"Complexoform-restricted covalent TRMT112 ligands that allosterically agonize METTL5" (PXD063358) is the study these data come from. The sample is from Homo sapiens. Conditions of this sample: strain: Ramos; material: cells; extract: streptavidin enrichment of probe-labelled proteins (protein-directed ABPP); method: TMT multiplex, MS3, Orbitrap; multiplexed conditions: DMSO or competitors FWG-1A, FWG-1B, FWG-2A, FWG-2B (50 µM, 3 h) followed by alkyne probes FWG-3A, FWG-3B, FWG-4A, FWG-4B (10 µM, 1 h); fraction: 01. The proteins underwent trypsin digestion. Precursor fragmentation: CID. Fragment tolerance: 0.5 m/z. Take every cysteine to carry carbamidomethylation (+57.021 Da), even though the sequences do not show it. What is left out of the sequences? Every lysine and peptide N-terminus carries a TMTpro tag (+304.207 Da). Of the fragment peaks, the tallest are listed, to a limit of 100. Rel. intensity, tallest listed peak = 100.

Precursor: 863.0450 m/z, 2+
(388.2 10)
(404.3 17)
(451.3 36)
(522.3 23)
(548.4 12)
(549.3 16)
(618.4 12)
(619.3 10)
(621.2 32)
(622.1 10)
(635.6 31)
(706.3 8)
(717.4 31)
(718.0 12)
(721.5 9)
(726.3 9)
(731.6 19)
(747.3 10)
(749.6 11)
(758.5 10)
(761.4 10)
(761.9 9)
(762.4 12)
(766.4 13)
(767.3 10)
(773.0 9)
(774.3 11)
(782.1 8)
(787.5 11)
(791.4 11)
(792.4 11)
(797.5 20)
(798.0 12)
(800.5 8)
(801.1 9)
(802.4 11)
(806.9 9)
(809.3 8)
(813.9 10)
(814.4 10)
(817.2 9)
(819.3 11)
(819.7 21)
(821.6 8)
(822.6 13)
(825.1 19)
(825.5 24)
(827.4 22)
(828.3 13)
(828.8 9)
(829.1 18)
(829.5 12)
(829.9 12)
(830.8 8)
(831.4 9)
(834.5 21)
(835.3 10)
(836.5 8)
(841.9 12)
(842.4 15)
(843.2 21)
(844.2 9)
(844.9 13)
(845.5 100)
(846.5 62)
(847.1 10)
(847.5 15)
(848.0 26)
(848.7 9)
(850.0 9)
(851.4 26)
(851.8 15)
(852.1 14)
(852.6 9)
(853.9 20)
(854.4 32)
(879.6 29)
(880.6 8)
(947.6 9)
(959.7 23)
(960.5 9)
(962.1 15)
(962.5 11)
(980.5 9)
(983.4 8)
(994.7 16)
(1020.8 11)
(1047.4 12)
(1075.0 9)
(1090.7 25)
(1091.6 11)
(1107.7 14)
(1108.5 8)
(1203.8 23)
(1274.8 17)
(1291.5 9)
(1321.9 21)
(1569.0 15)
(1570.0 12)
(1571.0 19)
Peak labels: 404.3 (b1) | 451.3 (y1) | 522.3 (y2) | 618.4 (b3) | 635.6 (y3) | 731.6 (b4) | 766.4 (y4) | 854.4 (parent-H2O(2+)) | 879.6 (y5) | 880.6 (y5 M+1) | 959.7 (b6) | 960.5 (b6 M+1) | 994.7 (y6) | 1090.7 (b7) | 1091.6 (b7 M+1) | 1107.7 (y7) | 1108.5 (y7 M+1) | 1203.8 (b8) | 1274.8 (b9) | 1321.9 (y9)
Best hit: VTLLDLMIAK
Confidence in the match: very high
Alternative assignments: -
Elemental formula: C67[13C]14H143N13[15N]4O20S; Calculated monoisotopic mass: 1724.0767 Da; Protein: Ataxin-10 (ATXN10, Q9UBB4); Organism: Homo sapiens